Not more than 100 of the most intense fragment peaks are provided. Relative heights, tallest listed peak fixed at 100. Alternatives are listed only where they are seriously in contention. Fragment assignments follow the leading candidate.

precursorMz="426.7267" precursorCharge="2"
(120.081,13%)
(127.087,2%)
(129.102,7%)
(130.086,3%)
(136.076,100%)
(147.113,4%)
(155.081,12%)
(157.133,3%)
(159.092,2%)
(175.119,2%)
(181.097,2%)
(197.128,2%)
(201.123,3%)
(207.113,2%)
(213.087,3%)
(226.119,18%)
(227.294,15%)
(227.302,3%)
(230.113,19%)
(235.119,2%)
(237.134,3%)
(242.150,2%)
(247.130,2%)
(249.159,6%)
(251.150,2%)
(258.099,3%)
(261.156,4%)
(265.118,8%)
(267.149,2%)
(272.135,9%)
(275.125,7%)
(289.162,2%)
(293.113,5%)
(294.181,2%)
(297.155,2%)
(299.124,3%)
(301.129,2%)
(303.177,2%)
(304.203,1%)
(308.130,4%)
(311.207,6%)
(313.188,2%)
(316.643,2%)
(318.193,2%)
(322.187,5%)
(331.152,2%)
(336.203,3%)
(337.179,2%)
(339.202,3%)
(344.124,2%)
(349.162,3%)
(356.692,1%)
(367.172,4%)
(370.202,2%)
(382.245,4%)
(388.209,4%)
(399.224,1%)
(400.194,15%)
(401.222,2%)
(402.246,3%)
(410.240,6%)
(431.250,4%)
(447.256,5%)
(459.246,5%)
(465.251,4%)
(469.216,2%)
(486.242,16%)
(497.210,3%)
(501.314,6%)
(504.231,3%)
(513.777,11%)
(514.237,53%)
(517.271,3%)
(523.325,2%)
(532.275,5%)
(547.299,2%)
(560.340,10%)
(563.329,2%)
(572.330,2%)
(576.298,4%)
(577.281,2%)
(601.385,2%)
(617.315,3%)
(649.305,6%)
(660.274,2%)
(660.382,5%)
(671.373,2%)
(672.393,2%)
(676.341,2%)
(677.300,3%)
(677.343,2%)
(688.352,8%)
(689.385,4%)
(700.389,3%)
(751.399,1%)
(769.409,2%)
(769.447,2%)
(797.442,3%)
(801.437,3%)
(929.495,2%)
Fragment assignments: 147.113 y1 +K, 261.156 y2 +N, 447.256 y4 +VS, 560.340 y5 +I, 689.385 y6 +E, 293.113 b2 +YE, 129.102 y1-H2O, 130.086 y1-NH3, 671.373 y6-H2O, 265.118 a2, 136.076 imm Y
Rank 1: YEIVSNK (60%); YESVNIK (5%)
More than one sequence is compatible with the scan.
Neutral mass: 851.439 Da

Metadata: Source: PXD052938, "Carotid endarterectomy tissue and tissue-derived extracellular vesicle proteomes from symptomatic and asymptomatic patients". In terms of species, the sample is from Homo sapiens. Proteolytic enzyme: trypsin. Instrument: Orbitrap Exploris 480 (fragmentation by HCD).